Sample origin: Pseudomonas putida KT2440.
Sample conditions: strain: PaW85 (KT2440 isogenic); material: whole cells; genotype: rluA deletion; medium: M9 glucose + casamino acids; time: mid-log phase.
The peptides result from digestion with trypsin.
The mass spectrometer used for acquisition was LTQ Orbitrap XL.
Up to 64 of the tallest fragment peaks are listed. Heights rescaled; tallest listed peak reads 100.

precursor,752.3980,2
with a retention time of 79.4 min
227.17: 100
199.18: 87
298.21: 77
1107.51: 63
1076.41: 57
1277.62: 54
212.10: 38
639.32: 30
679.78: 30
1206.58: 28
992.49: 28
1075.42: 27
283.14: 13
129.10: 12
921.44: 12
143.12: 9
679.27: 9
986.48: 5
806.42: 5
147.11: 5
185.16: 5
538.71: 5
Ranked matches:
#1 LLAVDADTDTDKVK (near certain)
Modifications: none
Calculated mass: 1502.7828 Da
Intensity explained: 72%
Cleavages seen: 7 of 13
Protein match: DnaJ-like protein DjlA (djlA, Q88QT1)
Location: 194-207
Protein's organism: Pseudomonas putida
Measured neutral mass: 1502.781 Da
Order taken from the database: T8-V13
Fragment annotation: y1-H2O = 129.10, y1 = 147.11, a2 = 199.18, b2 = 227.17, b3 = 298.21, y12(2+) = 639.32, y7 = 806.42, y8 = 921.44, y9 = 992.49, y10 = 1107.51, y11 = 1206.58, y12 = 1277.62